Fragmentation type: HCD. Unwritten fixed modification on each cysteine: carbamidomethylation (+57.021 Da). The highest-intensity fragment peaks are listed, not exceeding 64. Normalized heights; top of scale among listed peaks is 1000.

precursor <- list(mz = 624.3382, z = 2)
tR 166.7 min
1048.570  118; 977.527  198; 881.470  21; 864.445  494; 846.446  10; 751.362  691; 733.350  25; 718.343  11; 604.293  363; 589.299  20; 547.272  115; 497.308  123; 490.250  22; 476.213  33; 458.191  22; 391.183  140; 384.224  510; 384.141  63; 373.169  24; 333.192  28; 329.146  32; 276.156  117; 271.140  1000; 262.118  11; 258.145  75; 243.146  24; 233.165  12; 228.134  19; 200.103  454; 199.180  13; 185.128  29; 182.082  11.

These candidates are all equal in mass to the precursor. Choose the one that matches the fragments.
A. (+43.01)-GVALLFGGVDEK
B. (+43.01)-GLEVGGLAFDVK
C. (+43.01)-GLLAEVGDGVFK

Choose A, (+43.01)-GVALLFGGVDEK. In terms of matched b and y ions, the counts are 13 for A, 0 for B and 0 for C.

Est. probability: 99%
Explained peaks: 276.156 [y2 +EK], 391.183 [y3 +D], 490.250 [y4 +V], 547.272 [y5 +G], 604.293 [y6 +G], 751.362 [y7 +F], 864.445 [y8 +L], 977.527 [y9 +L], 1048.570 [y10 +A], 200.103 [b2 +(+43.01)-GV], 271.140 [b3 +A], 384.224 [b4 +L], 497.308 [b5 +L], 258.145 [y2-H2O], 373.169 [y3-H2O], 733.350 [y7-H2O], 243.146 [a3], 185.128 [internal AL], 262.118 [internal FGG], 329.146 [internal GGVD]